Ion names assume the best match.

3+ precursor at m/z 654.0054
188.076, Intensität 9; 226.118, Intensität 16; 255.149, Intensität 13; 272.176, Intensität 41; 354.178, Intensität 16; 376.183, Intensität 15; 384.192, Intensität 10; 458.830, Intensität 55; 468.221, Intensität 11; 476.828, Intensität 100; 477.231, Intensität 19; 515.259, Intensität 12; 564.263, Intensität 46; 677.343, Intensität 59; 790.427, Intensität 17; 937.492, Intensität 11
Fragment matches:
- 376.183: y3
- 477.231: y4
- 564.263: y5
- 677.343: y6
- 790.427: y7
- 937.492: y8
- 272.176: a2
- 226.118: PQ internal
- 354.178: PQQ internal
- 468.221: PQQN internal
Match: WLPQQNAANFLLSTNDK [good, 90%]
Chemical formula: C88H134N24O27; Bond coverage: 6 of 16; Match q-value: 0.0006; Observed mass: 1958.994 Da; Stretches of unproven order: W1-N9, N15-K17

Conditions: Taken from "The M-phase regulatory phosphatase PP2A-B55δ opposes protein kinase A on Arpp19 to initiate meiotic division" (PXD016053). The biological source of the sample is Xenopus laevis. Digest: trypsin. Measured on Q Exactive Plus.